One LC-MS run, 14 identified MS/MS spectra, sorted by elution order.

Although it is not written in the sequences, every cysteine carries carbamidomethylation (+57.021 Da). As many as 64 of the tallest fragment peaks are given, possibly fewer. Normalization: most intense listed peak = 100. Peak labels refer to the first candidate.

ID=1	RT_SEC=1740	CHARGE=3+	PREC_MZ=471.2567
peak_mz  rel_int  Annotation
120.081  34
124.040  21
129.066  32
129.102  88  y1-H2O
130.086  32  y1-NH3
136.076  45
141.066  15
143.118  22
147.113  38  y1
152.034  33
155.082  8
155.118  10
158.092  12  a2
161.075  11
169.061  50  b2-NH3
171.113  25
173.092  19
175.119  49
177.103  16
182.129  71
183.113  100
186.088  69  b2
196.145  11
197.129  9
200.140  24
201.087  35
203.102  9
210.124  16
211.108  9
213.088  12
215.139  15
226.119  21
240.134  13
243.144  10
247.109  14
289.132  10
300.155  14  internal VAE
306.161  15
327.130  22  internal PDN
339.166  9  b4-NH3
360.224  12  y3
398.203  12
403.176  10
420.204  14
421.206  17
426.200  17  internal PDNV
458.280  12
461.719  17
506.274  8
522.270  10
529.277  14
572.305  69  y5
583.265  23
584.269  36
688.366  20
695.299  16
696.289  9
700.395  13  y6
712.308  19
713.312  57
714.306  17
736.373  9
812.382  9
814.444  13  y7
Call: GQVAELNKPDNVK
Match confidence: 0.99
Formula: C60H102N18O21; Intensity explained: 30%; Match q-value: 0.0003; Source protein: Elongation factor Ts (tsf, P61339); Location: 209-221

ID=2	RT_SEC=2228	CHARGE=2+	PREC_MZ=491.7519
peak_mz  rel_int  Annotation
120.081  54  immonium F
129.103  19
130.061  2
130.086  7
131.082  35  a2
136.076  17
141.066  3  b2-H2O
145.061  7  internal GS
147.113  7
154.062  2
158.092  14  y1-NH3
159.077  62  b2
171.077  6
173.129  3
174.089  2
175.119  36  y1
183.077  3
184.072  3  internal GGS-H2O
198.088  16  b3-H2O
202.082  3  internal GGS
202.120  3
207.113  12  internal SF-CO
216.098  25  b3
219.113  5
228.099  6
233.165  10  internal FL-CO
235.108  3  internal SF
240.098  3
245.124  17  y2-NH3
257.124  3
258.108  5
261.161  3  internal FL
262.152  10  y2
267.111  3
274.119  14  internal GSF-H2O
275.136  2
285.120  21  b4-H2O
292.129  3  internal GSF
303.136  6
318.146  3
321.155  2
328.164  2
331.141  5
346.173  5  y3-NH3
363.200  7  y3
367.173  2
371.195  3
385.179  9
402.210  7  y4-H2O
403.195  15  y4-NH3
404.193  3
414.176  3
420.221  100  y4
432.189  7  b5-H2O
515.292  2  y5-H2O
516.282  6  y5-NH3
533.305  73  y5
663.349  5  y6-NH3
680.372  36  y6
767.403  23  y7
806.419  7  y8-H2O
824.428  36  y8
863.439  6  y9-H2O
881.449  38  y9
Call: TGGSFLGTSR
Match confidence: 0.99
Formula: C41H67N13O15; Intensity explained: 84%; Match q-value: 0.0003; Source protein: ATP-dependent 6-phosphofructokinase (pfk, Q73RM4); Location: 143-152

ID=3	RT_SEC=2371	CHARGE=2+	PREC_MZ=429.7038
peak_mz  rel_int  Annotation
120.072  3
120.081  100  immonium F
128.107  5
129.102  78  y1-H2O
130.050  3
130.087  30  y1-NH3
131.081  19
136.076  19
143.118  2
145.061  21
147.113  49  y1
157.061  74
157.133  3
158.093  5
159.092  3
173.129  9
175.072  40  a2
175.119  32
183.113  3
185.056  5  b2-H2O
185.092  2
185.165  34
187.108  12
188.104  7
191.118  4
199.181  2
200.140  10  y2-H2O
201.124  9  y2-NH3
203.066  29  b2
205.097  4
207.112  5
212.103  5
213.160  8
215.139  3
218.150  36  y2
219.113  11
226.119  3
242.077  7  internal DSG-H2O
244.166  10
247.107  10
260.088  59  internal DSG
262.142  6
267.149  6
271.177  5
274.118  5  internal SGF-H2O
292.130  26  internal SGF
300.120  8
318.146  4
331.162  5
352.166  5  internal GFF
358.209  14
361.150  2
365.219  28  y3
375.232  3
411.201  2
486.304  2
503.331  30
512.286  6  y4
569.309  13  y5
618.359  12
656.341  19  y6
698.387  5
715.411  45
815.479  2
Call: SDSGFFAK
Match confidence: 0.99
Formula: C39H55N9O13; Intensity explained: 54%; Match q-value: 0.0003; Source protein: SH3b domain-containing protein (TDE_0409, Q73QN4); Location: 39-46

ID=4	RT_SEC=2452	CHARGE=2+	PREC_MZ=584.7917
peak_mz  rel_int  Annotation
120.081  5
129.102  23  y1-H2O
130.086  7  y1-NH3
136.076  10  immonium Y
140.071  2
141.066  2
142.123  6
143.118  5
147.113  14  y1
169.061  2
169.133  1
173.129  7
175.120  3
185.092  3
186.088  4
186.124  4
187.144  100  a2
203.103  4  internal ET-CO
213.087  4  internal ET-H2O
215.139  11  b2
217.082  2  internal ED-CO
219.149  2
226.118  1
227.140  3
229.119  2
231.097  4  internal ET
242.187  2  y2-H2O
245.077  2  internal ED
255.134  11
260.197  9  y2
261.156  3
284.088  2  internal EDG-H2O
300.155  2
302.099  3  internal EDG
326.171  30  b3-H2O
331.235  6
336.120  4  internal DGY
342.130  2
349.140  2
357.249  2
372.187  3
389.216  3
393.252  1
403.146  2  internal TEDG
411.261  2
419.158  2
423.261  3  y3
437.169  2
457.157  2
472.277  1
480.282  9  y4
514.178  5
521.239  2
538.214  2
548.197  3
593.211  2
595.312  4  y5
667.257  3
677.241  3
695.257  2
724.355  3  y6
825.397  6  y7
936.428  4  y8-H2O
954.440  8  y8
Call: TIETEDGYIK
Match confidence: 0.99
Formula: C51H81N11O20; Intensity explained: 69%; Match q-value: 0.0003; Source protein: Uncharacterized protein (TDE_0017, Q73RR8); Location: 170-179

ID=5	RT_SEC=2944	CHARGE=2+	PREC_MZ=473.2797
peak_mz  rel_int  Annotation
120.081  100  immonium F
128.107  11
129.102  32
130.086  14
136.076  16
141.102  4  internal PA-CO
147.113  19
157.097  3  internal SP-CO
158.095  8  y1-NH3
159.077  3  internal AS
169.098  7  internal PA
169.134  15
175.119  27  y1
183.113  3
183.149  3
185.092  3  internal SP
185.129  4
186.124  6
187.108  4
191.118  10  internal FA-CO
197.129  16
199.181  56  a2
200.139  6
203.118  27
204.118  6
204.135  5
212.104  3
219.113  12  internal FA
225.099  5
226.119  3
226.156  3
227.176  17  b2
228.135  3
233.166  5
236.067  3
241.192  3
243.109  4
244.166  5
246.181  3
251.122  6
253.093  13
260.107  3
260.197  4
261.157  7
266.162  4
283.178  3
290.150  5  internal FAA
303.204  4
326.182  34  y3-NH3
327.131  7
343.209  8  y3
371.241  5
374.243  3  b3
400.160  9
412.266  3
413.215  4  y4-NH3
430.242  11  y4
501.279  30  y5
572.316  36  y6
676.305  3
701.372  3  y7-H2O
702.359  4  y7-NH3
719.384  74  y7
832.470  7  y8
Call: IIFAASPAR
Match confidence: 0.99
Formula: C44H72N12O11; Intensity explained: 61%; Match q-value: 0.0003; Source protein: Galactokinase (galK, Q73KK6); Location: 27-35

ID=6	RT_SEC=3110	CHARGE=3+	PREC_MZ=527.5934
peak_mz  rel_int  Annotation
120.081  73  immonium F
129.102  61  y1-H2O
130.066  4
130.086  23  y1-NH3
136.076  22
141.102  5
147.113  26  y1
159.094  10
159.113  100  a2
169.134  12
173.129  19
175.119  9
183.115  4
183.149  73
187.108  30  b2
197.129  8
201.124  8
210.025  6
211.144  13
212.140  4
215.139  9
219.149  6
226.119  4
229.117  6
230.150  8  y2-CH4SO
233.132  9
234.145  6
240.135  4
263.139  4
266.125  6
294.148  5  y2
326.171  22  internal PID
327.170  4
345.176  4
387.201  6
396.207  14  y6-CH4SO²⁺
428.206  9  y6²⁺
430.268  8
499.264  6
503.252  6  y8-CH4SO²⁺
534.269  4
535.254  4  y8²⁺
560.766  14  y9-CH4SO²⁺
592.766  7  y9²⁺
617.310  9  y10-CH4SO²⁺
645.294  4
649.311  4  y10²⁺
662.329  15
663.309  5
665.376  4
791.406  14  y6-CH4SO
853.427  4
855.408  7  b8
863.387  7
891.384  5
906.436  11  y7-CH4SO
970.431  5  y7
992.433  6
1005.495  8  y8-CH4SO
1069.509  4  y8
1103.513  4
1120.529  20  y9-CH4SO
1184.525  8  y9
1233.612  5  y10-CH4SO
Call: SVPIDVDEREFM[+15.9949]K
Match confidence: 0.99
Formula: C68H109N17O24S; Intensity explained: 60%; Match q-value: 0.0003; Source protein: Large ribosomal subunit protein bL25 (rplY, Q73N16); Location: 39-51

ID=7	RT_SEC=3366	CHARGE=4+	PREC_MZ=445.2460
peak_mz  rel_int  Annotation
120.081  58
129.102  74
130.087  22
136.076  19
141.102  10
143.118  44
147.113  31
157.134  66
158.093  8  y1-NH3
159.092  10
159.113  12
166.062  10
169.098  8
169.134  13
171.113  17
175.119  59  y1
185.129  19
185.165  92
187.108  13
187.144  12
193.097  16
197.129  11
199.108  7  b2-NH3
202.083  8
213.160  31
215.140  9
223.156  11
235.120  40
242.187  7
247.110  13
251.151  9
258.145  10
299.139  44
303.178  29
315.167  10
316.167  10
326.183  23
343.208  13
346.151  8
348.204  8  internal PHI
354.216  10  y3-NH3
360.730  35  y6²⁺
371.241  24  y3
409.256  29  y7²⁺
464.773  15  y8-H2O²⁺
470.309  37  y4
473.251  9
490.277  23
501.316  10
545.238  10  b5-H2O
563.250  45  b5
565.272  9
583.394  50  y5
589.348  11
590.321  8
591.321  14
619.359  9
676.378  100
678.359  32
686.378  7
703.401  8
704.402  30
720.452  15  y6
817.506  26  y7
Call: KSMTDVGIEPHIVPVR
Match confidence: 0.90
Formula: C78H132N22O23S; Intensity explained: 26%; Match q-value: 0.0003; Source protein: Peptidase T (pepT, Q73P74); Location: 333-348

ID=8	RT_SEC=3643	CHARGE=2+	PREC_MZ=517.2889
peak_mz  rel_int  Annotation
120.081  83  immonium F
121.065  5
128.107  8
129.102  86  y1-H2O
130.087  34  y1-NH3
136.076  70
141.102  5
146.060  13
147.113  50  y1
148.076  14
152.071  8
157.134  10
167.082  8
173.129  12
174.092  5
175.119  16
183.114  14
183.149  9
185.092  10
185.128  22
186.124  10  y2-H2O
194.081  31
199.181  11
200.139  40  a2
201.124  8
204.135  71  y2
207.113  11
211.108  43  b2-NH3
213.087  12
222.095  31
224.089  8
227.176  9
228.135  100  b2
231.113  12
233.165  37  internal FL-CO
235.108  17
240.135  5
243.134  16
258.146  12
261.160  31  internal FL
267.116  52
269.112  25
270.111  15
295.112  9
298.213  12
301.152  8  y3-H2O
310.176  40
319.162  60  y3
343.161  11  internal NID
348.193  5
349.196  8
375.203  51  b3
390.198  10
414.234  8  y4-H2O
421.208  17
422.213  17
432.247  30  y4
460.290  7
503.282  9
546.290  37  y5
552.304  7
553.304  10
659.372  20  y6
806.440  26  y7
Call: VQFLNIDGK
Match confidence: 0.99
Formula: C47H76N12O14; Intensity explained: 56%; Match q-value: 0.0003; Source protein: Peptide deformylase (def, Q73M64); Location: 104-112

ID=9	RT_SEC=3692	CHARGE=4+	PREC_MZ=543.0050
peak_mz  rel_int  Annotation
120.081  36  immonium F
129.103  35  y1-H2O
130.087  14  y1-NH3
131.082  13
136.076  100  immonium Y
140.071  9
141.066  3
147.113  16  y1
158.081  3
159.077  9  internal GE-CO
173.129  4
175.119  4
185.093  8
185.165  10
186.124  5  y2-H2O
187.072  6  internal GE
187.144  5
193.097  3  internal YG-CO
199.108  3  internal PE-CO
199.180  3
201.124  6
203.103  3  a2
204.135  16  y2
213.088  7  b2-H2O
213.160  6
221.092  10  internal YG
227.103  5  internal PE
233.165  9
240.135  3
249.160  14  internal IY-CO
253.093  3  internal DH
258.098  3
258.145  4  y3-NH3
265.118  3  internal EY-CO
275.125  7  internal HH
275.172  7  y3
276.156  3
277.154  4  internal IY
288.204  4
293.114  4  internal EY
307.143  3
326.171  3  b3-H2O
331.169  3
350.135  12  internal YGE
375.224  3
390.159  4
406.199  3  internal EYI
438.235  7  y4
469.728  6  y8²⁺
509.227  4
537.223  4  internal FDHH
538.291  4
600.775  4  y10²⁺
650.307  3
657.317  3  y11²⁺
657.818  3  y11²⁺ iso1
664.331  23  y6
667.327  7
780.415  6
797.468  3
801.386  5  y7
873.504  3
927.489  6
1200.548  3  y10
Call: ETIYGEYIFDHHPEYAGK
Match confidence: 0.99
Formula: C101H137N23O31; Intensity explained: 73%; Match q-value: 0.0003; Source protein: Arginine deiminase (arcA, Q73QJ2); Location: 184-201

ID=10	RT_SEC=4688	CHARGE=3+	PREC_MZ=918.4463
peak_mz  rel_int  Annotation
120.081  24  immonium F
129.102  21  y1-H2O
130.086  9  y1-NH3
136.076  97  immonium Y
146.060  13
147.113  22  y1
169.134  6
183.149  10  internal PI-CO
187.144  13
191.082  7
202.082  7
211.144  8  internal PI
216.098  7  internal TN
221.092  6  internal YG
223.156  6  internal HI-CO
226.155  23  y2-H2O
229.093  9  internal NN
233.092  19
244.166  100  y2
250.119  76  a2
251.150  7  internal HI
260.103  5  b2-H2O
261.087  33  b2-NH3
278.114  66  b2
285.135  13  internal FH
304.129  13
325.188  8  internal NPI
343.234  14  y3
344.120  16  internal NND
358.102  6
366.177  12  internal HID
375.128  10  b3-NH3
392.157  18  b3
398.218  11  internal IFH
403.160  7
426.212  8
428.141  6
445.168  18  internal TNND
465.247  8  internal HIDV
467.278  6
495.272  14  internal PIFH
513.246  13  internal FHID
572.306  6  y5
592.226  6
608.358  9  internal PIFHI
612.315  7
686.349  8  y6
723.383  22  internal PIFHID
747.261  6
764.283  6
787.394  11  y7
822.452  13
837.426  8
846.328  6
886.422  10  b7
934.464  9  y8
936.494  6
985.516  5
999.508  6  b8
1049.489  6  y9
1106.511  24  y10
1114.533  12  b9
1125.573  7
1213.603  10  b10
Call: NYNPIFHIDVYGTIGDFTNNDVPK
Match confidence: 0.99
Formula: C126H181N31O39; Intensity explained: 82%; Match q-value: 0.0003; Source protein: methylaspartate ammonia-lyase (TDE_2235, Q73KI3); Location: 230-253

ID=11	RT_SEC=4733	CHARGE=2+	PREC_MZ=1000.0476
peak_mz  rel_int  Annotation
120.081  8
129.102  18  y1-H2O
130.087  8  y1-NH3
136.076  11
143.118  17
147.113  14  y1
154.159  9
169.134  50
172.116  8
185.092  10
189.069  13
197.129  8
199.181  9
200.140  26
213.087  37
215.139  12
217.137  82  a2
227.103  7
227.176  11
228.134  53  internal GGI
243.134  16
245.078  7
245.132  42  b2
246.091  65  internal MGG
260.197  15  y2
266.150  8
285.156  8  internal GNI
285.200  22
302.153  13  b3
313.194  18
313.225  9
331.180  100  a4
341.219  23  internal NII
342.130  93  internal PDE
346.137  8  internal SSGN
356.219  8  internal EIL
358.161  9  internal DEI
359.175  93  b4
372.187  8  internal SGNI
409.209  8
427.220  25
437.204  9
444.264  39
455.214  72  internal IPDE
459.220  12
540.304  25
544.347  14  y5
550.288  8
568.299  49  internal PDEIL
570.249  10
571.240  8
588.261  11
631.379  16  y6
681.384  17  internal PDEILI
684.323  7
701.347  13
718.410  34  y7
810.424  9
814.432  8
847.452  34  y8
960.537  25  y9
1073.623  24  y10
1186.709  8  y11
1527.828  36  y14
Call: IMGGIPDEILIESSGNIIK
Match confidence: 0.99
Formula: C88H151N21O29S; Intensity explained: 66%; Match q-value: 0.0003; Source protein: UPF0597 protein TDE_2144 (TDE_2144, Q73KS3); Location: 41-59

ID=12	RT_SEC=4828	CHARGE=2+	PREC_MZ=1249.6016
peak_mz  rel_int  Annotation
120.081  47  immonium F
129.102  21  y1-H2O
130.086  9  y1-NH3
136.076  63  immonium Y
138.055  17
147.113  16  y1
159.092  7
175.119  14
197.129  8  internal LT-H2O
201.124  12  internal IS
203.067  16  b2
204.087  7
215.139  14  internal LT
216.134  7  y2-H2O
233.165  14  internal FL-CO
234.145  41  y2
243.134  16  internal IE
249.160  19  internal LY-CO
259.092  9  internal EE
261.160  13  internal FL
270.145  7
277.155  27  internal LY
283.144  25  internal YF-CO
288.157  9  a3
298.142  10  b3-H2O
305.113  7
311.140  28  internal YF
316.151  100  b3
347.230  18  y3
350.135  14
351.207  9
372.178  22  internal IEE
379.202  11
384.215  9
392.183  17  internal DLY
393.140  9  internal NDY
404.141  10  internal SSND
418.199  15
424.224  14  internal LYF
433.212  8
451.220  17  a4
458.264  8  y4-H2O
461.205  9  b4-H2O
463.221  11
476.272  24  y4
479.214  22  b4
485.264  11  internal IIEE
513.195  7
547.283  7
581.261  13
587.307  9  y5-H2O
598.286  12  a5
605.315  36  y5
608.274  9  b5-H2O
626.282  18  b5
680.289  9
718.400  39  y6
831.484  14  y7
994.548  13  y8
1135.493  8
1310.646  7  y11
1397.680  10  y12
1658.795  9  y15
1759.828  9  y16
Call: SDLYFLTGGFSSNDYIIEEISK
Match confidence: 0.99
Formula: C114H168N24O39; Intensity explained: 83%; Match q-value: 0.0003; Source protein: (R)-hydroxyglutaryl-CoA dehydratase activator (hgdC, Q73QQ6); Location: 204-225

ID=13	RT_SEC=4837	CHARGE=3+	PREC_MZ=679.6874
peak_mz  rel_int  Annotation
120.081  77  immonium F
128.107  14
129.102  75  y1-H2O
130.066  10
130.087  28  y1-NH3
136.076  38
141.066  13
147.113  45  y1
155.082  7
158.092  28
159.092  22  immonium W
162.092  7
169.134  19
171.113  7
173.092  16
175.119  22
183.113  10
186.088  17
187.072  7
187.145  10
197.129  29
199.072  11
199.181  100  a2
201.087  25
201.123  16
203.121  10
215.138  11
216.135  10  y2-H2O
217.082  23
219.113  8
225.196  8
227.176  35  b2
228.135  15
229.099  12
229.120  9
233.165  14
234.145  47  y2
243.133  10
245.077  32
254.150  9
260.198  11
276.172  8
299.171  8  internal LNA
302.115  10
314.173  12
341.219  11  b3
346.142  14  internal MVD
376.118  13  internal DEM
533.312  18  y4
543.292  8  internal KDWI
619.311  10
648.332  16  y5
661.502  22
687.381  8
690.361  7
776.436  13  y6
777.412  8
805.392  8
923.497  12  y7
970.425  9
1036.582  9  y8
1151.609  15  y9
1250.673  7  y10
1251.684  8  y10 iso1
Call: ILNADEMVDLFKDWISK
Match confidence: 0.99
Formula: C93H145N21O28S; Intensity explained: 50%; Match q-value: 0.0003; Source protein: Enolase (eno, Q73P50); Location: 266-282

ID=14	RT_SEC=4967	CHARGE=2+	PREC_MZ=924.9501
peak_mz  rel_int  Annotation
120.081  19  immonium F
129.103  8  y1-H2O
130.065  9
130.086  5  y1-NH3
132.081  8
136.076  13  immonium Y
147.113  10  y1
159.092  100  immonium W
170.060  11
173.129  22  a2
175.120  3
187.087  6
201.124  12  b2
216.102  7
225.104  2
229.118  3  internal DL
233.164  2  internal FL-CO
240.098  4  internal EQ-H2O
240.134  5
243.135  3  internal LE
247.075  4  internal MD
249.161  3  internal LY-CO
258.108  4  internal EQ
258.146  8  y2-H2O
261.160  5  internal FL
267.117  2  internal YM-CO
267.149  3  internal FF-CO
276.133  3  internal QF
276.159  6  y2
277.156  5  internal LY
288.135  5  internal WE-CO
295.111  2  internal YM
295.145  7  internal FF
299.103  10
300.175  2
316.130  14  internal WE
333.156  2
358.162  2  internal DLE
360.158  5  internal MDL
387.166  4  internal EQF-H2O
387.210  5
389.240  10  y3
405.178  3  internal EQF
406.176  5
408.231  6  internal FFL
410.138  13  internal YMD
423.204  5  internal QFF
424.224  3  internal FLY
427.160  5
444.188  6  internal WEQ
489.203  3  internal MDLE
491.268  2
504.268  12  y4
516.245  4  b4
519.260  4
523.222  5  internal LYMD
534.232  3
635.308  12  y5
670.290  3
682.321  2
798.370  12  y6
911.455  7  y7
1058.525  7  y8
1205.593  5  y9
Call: SLWEQFFLYMDLEK
Match confidence: 0.99
Formula: C89H125N17O24S; Intensity explained: 81%; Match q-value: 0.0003; Source protein: DUF4139 domain-containing protein (TDE_1089, Q73NR3); Location: 209-222

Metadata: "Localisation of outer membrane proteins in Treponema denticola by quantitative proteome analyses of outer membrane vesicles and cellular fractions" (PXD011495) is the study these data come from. Source species: Treponema denticola ATCC 35405. Experimental condition: strain: ATCC 35405. Digested with trypsin. Spectra were recorded on Q Exactive using HCD fragmentation.